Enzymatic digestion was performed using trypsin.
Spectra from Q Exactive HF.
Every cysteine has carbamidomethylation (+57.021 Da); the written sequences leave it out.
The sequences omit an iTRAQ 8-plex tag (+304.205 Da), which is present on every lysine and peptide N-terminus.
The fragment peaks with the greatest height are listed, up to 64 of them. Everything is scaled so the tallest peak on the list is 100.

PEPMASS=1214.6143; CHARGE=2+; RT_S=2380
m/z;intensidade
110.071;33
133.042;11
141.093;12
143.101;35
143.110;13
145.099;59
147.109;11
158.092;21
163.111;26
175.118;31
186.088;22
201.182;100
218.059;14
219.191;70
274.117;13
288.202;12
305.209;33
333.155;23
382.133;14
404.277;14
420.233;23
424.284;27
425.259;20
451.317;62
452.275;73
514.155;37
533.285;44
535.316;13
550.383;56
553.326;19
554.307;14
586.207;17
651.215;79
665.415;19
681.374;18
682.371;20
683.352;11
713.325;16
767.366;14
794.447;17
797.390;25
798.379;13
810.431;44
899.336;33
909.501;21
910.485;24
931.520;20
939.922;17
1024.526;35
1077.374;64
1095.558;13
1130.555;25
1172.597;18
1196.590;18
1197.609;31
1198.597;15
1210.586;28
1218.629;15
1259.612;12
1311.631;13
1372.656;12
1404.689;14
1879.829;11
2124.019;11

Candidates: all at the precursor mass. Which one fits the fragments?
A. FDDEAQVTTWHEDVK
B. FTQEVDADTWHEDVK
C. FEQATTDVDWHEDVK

Option B: FTQEVDADTWHEDVK. Count of matched b and y ions: 10 for A, 17 for B and 9 for C.

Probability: 99%
Peak identities:
110.071  imm(H)
305.209  intact tag
382.133  HED internal
424.284  a1
451.317  y1
452.275  b1
535.316  b2-H2O
550.383  y2
553.326  b2
665.415  y3
681.374  b3
794.447  y4
810.431  b4
909.501  b5
931.520  y5
939.922  b13++
1024.526  b6
1095.558  b7
1210.586  b8
1218.629  y7
1311.631  b9
1404.689  y9